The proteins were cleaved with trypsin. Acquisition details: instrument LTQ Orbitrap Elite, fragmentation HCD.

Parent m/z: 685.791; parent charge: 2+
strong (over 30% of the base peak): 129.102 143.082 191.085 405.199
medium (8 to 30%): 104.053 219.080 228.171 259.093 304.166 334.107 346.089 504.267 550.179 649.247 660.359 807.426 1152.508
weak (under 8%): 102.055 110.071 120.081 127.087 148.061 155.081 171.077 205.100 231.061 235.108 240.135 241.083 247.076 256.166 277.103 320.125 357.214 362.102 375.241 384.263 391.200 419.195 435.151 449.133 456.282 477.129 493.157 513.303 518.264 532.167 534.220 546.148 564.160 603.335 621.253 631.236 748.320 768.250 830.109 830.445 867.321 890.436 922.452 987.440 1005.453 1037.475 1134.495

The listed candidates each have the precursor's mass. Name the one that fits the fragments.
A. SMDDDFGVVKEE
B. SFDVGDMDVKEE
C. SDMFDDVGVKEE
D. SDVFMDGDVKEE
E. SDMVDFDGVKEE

A
Matching the b and y ions to the spectrum gives 16 for A, 7 for B, 8 for C, 5 for D and 7 for E.

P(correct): 99%
Matched peaks: {"102.06": "Imm-E", "104.05": "Imm-M", "120.08": "Imm-F", "148.06": "y1", "191.09": "a2", "205.10": "internal FG", "219.08": "b2", "228.17": "internal VK", "231.06": "internal DD", "247.08": "internal MD", "256.17": "internal GVV", "259.09": "y2-H2O", "277.10": "y2", "304.17": "internal FGV", "320.13": "internal DFG", "334.11": "b3", "346.09": "internal DDD", "357.21": "internal VKE", "362.10": "internal MDD", "384.26": "internal GVVK", "405.20": "y3", "419.20": "internal DFGV", "435.15": "internal DDFG", "449.13": "b4", "456.28": "internal VVKE", "477.13": "internal MDDD", "493.16": "internal DDDF", "504.27": "y4", "546.15": "b5-H2O", "564.16": "b5", "603.34": "y5", "660.36": "y6", "768.25": "b7", "807.43": "y7", "867.32": "b8", "922.45": "y8", "1037.48": "y9", "1134.50": "y10-H2O", "1152.51": "y10"}